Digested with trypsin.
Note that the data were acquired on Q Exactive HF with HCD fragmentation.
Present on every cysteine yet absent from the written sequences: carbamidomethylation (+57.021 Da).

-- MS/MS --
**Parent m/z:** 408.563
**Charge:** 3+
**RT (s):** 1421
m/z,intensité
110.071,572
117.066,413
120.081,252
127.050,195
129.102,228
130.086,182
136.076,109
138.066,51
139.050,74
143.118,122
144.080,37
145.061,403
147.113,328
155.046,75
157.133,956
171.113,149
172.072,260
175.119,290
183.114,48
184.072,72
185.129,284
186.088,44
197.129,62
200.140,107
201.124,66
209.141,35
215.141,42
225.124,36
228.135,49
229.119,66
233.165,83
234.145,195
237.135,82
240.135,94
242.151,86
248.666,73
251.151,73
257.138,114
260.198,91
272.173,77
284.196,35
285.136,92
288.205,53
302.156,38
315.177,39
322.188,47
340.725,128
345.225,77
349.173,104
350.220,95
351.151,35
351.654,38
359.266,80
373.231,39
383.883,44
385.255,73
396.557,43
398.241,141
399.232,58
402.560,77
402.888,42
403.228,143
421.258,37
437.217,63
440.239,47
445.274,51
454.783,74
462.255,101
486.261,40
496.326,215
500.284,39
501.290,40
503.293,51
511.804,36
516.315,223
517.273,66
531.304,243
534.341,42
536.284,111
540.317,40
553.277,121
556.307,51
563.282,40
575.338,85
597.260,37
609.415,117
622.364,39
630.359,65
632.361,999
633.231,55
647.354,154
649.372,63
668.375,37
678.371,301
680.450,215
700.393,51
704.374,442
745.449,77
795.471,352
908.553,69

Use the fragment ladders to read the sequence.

Converting the precursor at m/z 408.563 (3+) to neutral mass gives 1222.667 Da.

Reading from the C-terminal end, the y series starts at water plus a proton (19.018):
y1 147.113: +128.095 = K
y2 260.198: +113.085 = L/I
y3 359.266: +99.068 = V
y4 496.326: +137.060 = H
y5 609.415: +113.089 = L/I
y6 680.450: +71.035 = A
y7 795.471: +115.021 = D
y8 908.553: +113.082 = L/I
The last y ion falls 315.12 short of MH+, which corresponds to a gap that could be E + W

Combined: <315.12>LDALHVLK. These steps give only the mass of each gap. Read L as L or I.

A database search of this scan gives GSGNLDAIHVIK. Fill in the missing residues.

315.12 = GSGN (calculated 315.118)
Total: 1222.667 Da calculated, 1222.667 Da from the precursor.

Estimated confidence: very high
Peak annotations:
ion	m/z
imm(H)	110.071
a2	117.066
b2-H2O	127.050
y1-H2O	129.102
y1-NH3	130.086
b2	145.061
y1	147.113
b3-H2O	184.072
y4^2	248.666
y2	260.198
int(AIH)	322.188
y6^2	340.725
int(IHV)	350.220
y3	359.266
y7^2	398.241
p-H2O^3	402.560
p-NH3^3	402.888
int(AIHV)	421.258
int(DAIH)	437.217
y8^2	454.783
y4	496.326
y9-NH3^2	503.293
y9^2	511.804
y10-H2O^2	531.304
y10^2	540.317
b7-H2O	597.260
y5	609.415
y6	680.450
y7	795.471
y8	908.553
Likely co-fragmented peptide: ALGLIDSK/2 at m/z 408.74, with b2 185.129, y2 234.145, b3 242.151, y3 349.173, y4 462.255, y5 575.338, y6 632.361, y7 745.449